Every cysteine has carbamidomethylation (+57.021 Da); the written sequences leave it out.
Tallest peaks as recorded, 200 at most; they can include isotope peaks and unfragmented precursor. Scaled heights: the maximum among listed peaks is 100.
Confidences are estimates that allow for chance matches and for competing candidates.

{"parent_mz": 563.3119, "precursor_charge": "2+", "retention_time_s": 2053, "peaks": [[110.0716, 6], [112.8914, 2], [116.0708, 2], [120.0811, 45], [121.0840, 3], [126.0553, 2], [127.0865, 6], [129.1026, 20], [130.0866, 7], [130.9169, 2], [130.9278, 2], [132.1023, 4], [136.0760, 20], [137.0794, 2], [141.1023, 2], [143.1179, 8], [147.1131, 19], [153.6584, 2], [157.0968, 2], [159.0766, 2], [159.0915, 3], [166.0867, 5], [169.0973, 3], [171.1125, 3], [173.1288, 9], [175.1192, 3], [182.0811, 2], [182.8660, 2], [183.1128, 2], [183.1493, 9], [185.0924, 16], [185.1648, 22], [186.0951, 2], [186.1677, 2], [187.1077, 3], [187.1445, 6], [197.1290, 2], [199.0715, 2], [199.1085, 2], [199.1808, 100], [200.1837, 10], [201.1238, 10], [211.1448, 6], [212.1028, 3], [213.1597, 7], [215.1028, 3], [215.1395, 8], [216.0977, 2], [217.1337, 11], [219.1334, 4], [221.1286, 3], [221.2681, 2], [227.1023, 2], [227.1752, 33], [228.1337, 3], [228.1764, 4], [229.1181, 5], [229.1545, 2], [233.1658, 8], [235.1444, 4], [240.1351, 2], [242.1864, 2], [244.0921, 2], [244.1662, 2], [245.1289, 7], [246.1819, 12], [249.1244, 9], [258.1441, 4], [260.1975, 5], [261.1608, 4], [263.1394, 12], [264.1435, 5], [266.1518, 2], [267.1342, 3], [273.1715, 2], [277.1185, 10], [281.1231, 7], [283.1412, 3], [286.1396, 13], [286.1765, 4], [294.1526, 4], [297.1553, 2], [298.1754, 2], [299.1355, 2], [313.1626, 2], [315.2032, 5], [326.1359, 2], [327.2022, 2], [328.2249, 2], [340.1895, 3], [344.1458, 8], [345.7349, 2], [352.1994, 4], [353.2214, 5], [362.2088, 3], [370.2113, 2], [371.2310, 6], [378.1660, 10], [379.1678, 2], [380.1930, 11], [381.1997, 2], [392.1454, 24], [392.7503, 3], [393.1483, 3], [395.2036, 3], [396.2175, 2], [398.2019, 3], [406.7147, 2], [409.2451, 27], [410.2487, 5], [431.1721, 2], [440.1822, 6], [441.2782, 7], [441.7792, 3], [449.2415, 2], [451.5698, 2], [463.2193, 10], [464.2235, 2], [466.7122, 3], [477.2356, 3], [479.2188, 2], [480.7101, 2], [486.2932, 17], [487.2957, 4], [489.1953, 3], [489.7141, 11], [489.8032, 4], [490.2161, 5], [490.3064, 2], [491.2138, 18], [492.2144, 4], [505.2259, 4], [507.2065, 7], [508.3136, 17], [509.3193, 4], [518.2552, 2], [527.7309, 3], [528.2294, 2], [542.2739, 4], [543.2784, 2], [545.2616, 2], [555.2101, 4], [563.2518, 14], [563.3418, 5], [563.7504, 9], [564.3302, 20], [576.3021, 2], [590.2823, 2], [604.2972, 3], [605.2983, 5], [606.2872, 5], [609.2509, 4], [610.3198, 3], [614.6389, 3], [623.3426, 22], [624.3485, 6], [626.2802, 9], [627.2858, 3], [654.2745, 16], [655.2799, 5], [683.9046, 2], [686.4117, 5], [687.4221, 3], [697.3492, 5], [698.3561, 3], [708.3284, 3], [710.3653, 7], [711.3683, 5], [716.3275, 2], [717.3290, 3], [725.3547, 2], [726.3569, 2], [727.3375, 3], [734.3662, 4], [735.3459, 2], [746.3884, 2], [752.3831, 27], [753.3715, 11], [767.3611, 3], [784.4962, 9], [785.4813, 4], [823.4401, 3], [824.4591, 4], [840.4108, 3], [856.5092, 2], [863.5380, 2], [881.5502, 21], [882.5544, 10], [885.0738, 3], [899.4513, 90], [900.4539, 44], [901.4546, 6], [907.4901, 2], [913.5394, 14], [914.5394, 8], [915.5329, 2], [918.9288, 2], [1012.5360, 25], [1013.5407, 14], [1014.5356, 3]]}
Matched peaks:
120.08	imm(F)
121.08	imm(F) iso1
129.10	y1-H2O
130.09	y1-NH3
136.08	imm(Y)
137.08	imm(Y) iso1
147.11	y1
187.11	DV-CO internal
199.18	a2
200.18	a2 iso1
215.10	DV internal
227.18	b2
228.18	b2 iso1
229.15	y2-NH3
233.17	LF-CO internal
235.14	VY-CO internal
246.18	y2
249.12	FE-CO internal
261.16	LF internal
263.14	VY internal
264.14	VY internal iso1
277.12	FE internal
326.14	EDV-H2O internal
344.15	EDV internal
362.21	VYV internal
378.17	DVY internal
379.17	DVY internal iso1
392.15	FED internal
393.15	FED internal iso1
409.25	y3
410.25	y3 iso1
477.24	DVYV internal
490.31	y4-H2O
491.21	FEDV internal
492.21	FEDV internal iso1
507.21	EDVY internal
508.31	y4
509.32	y4 iso1
623.34	y5
624.35	y5 iso1
734.37	y6-H2O
752.38	y6
899.45	y7
900.45	y7 iso1
901.45	y7 iso2
1012.54	y8
1013.54	y8 iso1
1014.54	y8 iso2
Rank 1: ILFEDVYVK
Estimated confidence: almost certain
Modified residues: none
Calculated mass: 1124.6118 Da
Error: -2.2 ppm
Explained intensity: 50%
Backbone bonds with an ion: 8 of 8
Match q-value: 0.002
Neutral mass: 1124.609 Da
Cleavage: one end was not made by the enzyme

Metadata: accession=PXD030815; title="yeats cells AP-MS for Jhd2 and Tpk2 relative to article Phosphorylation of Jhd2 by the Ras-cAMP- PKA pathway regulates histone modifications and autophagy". Sample organism: Saccharomyces cerevisiae. Recorded for this sample: material: affinity-purified protein complexes from cell lysate; medium: YPD rich medium; time: grown to OD600 1.0; extract: anti-FLAG or IgG bead affinity purification, on-bead trypsin digest. The protease here was trypsin. Acquisition details: instrument Q Exactive HF, fragmentation HCD.